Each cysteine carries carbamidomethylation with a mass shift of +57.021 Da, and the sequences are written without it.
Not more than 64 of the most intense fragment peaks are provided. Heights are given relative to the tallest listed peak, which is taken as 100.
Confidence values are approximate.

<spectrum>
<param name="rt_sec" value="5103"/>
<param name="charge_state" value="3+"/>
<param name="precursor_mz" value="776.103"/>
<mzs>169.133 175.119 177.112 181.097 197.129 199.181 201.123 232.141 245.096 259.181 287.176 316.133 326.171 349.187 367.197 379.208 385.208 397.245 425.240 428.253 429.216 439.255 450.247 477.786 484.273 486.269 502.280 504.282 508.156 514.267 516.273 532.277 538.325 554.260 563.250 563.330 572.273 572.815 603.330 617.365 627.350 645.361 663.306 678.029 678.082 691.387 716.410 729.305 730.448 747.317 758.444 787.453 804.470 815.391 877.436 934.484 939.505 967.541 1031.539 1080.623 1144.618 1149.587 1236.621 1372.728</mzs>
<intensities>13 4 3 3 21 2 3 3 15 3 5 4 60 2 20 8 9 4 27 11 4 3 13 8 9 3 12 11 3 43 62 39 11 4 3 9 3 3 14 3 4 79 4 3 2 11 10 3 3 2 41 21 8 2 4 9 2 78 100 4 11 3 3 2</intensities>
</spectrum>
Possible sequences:
* (+26.02)-LGSTFLLPVEVIPM(+15.99)ALTPVMR | 90%
Share of listed intensity explained: 84%; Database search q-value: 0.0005; Taxon: Synechocystis sp.; Residues the ladder does not order: L1-G2, S3-T4, P8-V9, E10-V11, P18-M20
Interpreted peaks: 169.133 is a2; 175.119 is y1; 197.129 is b2; 245.096 is PM(+15.99) internal; 316.133 is PM(+15.99)A internal; 326.171 is PVE internal; 367.197 is b4-H2O; 385.208 is b4; 425.240 is PVEV internal; 429.216 is IPM(+15.99)A internal; 439.255 is LPVE internal; 484.273 is y4-H2O; 502.280 is y4; 504.282 is a5; 514.267 is b5-H2O; 516.273 is y9++; 532.277 is b5; 538.325 is PVEVI internal; 572.815 is y10++; 603.330 is y5; 617.365 is a6; 627.350 is b6-H2O; 645.361 is b6; 716.410 is y6; 730.448 is a7; 758.444 is b7; 787.453 is y7; 934.484 is y8; 967.541 is y9-CH4SO; 1031.539 is y9; 1080.623 is y10-CH4SO; 1144.618 is y10; 1372.728 is y12

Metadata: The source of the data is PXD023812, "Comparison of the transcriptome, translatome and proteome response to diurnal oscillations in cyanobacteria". Taxonomy: Synechocystis sp. PCC 6803 substr. GT-I. Experimental condition: strain: PCC 6803 substrain GT-I; material: cells; medium: BG-11; setting: turbidostat photobioreactor, artificial day-night light regime, 7% CO2. Proteolysis was carried out with trypsin. Spectra were recorded on Q Exactive HF using HCD fragmentation.